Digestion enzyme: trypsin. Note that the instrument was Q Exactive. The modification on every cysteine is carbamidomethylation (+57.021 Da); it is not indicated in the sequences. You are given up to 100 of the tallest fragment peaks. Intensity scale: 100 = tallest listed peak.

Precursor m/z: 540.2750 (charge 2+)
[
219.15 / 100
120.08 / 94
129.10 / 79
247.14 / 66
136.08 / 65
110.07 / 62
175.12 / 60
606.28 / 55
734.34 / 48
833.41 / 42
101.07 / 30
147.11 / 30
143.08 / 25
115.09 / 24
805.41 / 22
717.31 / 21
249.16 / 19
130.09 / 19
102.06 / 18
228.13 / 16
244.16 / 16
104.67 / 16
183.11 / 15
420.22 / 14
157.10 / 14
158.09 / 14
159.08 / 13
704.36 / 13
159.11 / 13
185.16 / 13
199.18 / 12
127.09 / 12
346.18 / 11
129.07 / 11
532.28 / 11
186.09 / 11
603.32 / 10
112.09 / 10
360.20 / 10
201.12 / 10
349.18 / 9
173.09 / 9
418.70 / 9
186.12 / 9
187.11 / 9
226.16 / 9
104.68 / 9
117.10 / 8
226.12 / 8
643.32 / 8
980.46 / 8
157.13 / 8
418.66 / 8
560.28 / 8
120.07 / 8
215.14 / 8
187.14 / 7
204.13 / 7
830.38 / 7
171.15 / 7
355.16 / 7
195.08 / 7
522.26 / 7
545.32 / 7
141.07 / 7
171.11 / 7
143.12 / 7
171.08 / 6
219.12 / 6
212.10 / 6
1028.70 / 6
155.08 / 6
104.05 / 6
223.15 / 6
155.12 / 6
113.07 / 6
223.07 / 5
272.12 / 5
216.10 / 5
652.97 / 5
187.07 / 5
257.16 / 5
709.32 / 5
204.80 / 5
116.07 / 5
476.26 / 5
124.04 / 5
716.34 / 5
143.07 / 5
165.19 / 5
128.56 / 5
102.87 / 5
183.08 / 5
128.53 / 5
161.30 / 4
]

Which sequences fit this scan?
VFVQGEASSR
Estimated confidence: secure, 99%
Alternative assignments: n/a

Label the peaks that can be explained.
101.07  Q immonium
102.06  E immonium
112.09  R-NH3 immonium
120.08  F immonium
158.09  y1-NH3
175.12  y1
219.15  a2
247.14  b2
349.18  y3
420.22  y4
606.28  y6
643.32  b6-NH3
716.34  y7-H2O
717.31  y7-NH3
734.34  y7
833.41  y8

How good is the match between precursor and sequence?
Error in ppm: -4.9 (calculated m/z 540.2776).